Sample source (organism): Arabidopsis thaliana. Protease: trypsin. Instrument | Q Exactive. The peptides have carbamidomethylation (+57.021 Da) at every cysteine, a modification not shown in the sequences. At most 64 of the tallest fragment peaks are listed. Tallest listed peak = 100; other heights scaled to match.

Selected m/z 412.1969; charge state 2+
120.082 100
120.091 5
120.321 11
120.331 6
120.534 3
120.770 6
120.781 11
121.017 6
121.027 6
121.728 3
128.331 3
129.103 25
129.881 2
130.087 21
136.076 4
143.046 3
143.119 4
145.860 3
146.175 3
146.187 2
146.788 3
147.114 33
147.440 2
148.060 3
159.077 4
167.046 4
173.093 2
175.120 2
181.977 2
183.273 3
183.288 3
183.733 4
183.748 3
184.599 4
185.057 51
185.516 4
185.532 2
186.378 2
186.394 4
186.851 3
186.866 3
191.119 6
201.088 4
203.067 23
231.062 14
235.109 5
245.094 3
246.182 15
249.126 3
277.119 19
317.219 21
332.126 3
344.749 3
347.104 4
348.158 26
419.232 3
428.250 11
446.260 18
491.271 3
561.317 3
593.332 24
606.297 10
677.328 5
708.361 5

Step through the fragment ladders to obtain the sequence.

The precursor, m/z 412.1969 with charge state 2+, has neutral mass 822.379 Da.

The y series is read from the C-terminus and starts from water plus a proton (19.018):
y1 147.114: +128.096 = K
y2 246.182: +99.068 = V
y3 317.219: +71.037 = A
y4 446.260: +129.041 = E
y5 593.332: +147.072 = F
y6 708.361: +115.029 = D
Step from the last y ion to MH+: 115.03 = D

The peptide in the match is DDFEAVK, at 822.376 Da by calculation.

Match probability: 0.99
Marked peaks: {"120.082": "imm. F", "129.103": "y1-H2O", "130.087": "y1-NH3", "147.114": "y1", "173.093": "int. EA-CO", "201.088": "int. EA", "203.067": "a2", "231.062": "b2", "246.182": "y2", "249.126": "int. FE-CO", "277.119": "int. FE", "317.219": "y3", "348.158": "int. FEA", "428.250": "y4-H2O", "446.260": "y4", "593.332": "y5", "708.361": "y6"}